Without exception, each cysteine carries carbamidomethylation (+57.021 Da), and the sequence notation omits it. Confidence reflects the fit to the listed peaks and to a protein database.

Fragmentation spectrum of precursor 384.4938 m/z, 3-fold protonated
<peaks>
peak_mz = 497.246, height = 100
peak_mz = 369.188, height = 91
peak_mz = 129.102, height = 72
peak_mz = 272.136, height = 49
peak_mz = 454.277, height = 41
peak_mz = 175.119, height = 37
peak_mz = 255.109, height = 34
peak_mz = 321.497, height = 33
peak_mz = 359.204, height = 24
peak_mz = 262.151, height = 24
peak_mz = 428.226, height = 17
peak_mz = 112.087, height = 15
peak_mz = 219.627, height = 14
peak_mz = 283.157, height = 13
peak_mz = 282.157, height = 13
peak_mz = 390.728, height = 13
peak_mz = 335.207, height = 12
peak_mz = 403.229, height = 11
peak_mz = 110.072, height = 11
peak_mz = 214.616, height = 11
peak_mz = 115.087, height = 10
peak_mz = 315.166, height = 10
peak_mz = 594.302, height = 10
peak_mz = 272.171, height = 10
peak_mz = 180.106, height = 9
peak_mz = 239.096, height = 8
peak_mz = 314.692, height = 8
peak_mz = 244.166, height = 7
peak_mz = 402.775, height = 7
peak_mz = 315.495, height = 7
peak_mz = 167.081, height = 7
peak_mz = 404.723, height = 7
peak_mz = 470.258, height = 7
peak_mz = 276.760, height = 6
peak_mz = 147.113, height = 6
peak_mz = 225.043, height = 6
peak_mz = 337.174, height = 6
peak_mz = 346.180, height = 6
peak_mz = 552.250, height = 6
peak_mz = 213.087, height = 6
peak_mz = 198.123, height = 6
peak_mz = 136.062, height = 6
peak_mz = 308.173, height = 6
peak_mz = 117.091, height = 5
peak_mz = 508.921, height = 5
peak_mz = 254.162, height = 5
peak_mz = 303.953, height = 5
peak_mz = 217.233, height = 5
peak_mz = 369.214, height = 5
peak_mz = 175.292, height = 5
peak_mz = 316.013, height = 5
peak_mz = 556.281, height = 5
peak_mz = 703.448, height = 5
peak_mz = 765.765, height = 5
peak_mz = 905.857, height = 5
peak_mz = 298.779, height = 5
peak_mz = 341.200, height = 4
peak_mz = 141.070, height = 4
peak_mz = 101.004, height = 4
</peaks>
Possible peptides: {"DRPPCS[Phospho]PSR": 0.99}
Modifications: phosphorylation on S6
Calculated monoisotopic mass: 1150.4591 Da
Explained intensity: 35%
Cleavages seen: 5 of 8
From protein: Polypyrimidine tract-binding protein 3 (PTBP3, O95758)
Species: Homo sapiens
Order not fixed by the main ion series: D1-R2, P4-S6
Ions assigned:
<peaks>
peak_mz = 497.246, height = 100, annotation = none
peak_mz = 369.188, height = 91, annotation = b3
peak_mz = 129.102, height = 72, annotation = none
peak_mz = 272.136, height = 49, annotation = b2
peak_mz = 454.277, height = 41, annotation = none
peak_mz = 175.119, height = 37, annotation = y1
peak_mz = 255.109, height = 34, annotation = b2-17
peak_mz = 321.497, height = 33, annotation = none
peak_mz = 359.204, height = 24, annotation = y3
peak_mz = 262.151, height = 24, annotation = y2
peak_mz = 428.226, height = 17, annotation = y4-98
peak_mz = 112.087, height = 15, annotation = imm. R-17
peak_mz = 219.627, height = 14, annotation = none
peak_mz = 283.157, height = 13, annotation = none
peak_mz = 282.157, height = 13, annotation = none
peak_mz = 390.728, height = 13, annotation = none
peak_mz = 335.207, height = 12, annotation = none
peak_mz = 403.229, height = 11, annotation = none
peak_mz = 110.072, height = 11, annotation = none
peak_mz = 214.616, height = 11, annotation = y4-98(2+)
peak_mz = 115.087, height = 10, annotation = none
peak_mz = 315.166, height = 10, annotation = none
peak_mz = 594.302, height = 10, annotation = none
peak_mz = 272.171, height = 10, annotation = none
peak_mz = 180.106, height = 9, annotation = y3(2+)
peak_mz = 239.096, height = 8, annotation = none
peak_mz = 314.692, height = 8, annotation = none
peak_mz = 244.166, height = 7, annotation = none
peak_mz = 402.775, height = 7, annotation = none
peak_mz = 315.495, height = 7, annotation = none
peak_mz = 167.081, height = 7, annotation = none
peak_mz = 404.723, height = 7, annotation = none
peak_mz = 470.258, height = 7, annotation = none
peak_mz = 276.760, height = 6, annotation = none
peak_mz = 147.113, height = 6, annotation = none
peak_mz = 225.043, height = 6, annotation = none
peak_mz = 337.174, height = 6, annotation = none
peak_mz = 346.180, height = 6, annotation = none
peak_mz = 552.250, height = 6, annotation = none
peak_mz = 213.087, height = 6, annotation = none
peak_mz = 198.123, height = 6, annotation = none
peak_mz = 136.062, height = 6, annotation = none
peak_mz = 308.173, height = 6, annotation = none
peak_mz = 117.091, height = 5, annotation = none
peak_mz = 508.921, height = 5, annotation = none
peak_mz = 254.162, height = 5, annotation = none
peak_mz = 303.953, height = 5, annotation = none
peak_mz = 217.233, height = 5, annotation = none
peak_mz = 369.214, height = 5, annotation = none
peak_mz = 175.292, height = 5, annotation = none
peak_mz = 316.013, height = 5, annotation = none
peak_mz = 556.281, height = 5, annotation = none
peak_mz = 703.448, height = 5, annotation = none
peak_mz = 765.765, height = 5, annotation = none
peak_mz = 905.857, height = 5, annotation = none
peak_mz = 298.779, height = 5, annotation = none
peak_mz = 341.200, height = 4, annotation = none
peak_mz = 141.070, height = 4, annotation = none
peak_mz = 101.004, height = 4, annotation = none
</peaks>

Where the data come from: The material is from Homo sapiens. Sample details: material: cultured cells (cell line). Mass spectrometer: Q Exactive HF.